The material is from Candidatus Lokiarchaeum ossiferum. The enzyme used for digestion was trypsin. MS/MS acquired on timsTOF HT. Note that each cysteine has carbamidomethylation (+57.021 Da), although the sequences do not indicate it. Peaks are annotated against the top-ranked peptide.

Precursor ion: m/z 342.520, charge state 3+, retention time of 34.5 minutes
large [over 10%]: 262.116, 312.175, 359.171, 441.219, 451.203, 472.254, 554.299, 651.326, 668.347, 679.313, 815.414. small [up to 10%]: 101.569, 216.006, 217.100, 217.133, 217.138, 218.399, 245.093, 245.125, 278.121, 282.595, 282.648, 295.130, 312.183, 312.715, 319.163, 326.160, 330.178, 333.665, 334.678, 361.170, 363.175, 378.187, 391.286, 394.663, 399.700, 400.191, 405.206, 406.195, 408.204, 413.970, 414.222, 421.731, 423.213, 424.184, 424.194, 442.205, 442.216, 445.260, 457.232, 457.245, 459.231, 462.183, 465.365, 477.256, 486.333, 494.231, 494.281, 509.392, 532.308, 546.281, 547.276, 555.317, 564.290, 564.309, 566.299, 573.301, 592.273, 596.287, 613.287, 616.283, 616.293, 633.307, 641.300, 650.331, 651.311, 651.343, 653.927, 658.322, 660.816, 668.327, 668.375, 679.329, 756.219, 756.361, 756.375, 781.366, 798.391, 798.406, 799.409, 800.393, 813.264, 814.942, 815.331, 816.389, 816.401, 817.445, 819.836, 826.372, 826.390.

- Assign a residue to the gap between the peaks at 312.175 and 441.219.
  With a residue mass of 129.043, glutamate (E) matches the gap of 129.044.

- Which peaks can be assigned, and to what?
  312.175	y2
441.219	y3
554.299	y4
668.347	y5
334.678	y5^2
815.414	y6
408.204	y6^2
472.254	b4
423.213	y3-H2O
424.194	y3-NH3
650.331	y5-H2O
651.326	y5-NH3
326.160	y5-NH3^2
798.391	y6-NH3
399.700	y6-NH3^2
262.116	int(FN)
359.171	int(PFN)
494.231	int(NIEH)

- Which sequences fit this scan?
  LPFNIEHR 98%

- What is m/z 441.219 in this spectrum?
  For m/z 441.219, the assignment is y3: the last 3 residues (EHR), charge 1+.

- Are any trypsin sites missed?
  No, none.